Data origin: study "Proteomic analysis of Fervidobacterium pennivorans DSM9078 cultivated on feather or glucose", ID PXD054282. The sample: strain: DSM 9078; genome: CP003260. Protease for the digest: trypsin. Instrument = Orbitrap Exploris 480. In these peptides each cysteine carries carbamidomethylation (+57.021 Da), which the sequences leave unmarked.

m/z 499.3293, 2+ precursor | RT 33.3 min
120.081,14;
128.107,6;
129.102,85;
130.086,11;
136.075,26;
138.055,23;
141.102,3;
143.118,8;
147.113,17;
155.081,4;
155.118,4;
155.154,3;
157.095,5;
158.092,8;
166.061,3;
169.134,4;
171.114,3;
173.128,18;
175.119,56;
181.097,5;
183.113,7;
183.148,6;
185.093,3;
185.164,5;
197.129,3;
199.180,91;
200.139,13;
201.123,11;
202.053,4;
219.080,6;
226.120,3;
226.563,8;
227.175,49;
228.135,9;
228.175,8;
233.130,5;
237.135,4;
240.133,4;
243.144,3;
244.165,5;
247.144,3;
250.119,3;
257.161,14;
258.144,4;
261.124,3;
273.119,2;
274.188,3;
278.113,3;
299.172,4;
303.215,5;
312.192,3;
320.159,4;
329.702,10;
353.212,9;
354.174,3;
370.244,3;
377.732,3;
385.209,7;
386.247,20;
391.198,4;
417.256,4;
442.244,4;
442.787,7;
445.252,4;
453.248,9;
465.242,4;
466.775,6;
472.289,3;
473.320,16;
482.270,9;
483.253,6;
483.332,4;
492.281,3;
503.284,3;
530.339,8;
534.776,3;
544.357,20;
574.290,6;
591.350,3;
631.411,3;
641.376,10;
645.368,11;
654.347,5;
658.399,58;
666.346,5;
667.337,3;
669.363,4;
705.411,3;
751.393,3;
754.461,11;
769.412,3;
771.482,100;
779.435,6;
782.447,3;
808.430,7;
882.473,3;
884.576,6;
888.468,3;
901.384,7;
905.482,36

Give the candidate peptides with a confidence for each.
  LIINAGIKR 0.99

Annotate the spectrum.
int GI-CO: 143.118
y(1)-NH3: 158.092
int GI: 171.114
y(1): 175.119
a(2): 199.180
int IN-CO: 200.139
b(2): 227.175
int IN: 228.135
int INA: 299.172
y(2): 303.215
y(6) 2+: 329.702
int AGIK: 370.244
y(7)-NH3 2+: 377.732
y(7) 2+: 386.247
y(8) 2+: 442.787
y(4): 473.320
y(5): 544.357
y(6)-NH3: 641.376
y(6): 658.399
y(7)-NH3: 754.461
y(7): 771.482
y(8): 884.576

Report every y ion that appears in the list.
y1, y2, y4, y5, y6, y7 and y8.

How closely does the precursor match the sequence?
The calculated value is m/z 499.3295, and the resulting error is -0.4 ppm.